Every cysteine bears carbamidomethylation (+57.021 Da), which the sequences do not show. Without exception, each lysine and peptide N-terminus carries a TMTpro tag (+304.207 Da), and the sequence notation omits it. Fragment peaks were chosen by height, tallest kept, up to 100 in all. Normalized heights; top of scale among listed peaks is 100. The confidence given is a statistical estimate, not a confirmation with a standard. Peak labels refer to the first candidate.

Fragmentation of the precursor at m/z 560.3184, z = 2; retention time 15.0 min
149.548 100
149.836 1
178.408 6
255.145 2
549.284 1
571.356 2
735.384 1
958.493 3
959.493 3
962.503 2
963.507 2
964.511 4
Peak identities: 571.36 y5, 549.28 b2, 735.38 b4, 255.15 y2-NH3
First choice: EDVSIPR
Confidence in the match: 0.90
Elemental formula: C42[13C]7H83N11[15N]2O16; Matched intensity: 5%; Cleavages seen: 2 of 6; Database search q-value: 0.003; Protein: Myomegalin (PDE4DIP, Q5VU43); Position in protein: 733-739; Species: Homo sapiens

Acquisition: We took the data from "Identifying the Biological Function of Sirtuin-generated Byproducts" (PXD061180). The biological source of the sample is Homo sapiens. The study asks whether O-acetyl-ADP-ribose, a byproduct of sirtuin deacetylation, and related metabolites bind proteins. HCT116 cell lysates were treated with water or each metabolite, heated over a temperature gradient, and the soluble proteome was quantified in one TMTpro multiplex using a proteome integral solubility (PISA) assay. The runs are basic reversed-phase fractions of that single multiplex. Sample conditions: strain: HCT116; material: cell lysate; extract: soluble fraction after 48-58 °C heat gradient; multiplexed treatments: water control, O-acetyl-ADP-ribose, ADP-ribose, nicotinamide, NAD, AMP (1 mM each). Enzymatic digestion was performed using trypsin. The measurements used Orbitrap Fusion Lumos as the mass spectrometer and HCD for fragmentation.